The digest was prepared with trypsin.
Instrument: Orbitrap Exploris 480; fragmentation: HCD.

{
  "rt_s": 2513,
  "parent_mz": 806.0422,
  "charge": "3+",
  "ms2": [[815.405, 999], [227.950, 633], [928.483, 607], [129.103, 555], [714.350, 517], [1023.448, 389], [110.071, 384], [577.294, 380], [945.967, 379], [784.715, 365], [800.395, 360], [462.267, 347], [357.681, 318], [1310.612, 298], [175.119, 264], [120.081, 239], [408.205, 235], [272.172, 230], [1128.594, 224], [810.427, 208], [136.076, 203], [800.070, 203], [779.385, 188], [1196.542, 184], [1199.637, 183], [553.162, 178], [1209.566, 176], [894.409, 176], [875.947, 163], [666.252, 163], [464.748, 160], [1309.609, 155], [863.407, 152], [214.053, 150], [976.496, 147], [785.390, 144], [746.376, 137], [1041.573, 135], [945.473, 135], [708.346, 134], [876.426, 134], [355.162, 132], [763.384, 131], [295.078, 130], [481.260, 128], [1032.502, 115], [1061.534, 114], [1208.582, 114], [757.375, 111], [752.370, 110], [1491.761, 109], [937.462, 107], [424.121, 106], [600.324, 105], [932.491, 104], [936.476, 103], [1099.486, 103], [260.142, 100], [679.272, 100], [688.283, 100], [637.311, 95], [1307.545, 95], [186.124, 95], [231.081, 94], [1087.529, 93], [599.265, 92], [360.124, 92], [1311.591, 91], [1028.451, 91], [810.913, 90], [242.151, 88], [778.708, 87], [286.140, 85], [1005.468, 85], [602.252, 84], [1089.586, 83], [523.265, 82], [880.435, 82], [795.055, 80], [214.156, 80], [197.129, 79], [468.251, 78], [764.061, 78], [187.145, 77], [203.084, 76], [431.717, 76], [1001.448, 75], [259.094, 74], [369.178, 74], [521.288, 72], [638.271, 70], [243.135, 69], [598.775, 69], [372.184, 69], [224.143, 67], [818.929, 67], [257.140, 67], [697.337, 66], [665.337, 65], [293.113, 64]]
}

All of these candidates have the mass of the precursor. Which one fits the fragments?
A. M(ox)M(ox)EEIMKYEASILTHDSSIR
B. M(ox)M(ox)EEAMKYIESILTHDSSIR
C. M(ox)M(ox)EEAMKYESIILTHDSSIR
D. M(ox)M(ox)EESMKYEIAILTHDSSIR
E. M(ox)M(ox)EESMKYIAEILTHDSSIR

Candidate A.

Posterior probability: 90%
Annotation:
- 110.071: immonium H
- 136.076: immonium Y
- 175.119: y1
- 231.081: b2-CH4SO
- 243.135: int(EI)
- 259.094: int(EE)
- 260.142: int(MK)
- 293.113: int(YE)
- 295.078: b2
- 357.681: y6(2+)
- 360.124: b3-CH4SO
- 408.205: y7(2+)
- 424.121: b3
- 462.267: y4
- 464.748: y8(2+)
- 521.288: y9(2+)
- 553.162: b4
- 577.294: y5
- 600.324: y11(2+)
- 602.252: b5-CH4SO
- 666.252: b5
- 679.272: b11-H2O(2+)
- 688.283: b11(2+)
- 697.337: y6-NH3
- 714.350: y6
- 746.376: y13(2+)
- 784.715: parent-CH4SO(3+)
- 810.427: y14(2+)
- 815.405: y7
- 875.947: y15(2+)
- 928.483: y8
- 932.491: y16(2+)
- 1041.573: y9
- 1061.534: y18(2+)
- 1128.594: y10
- 1199.637: y11
- 1491.761: y13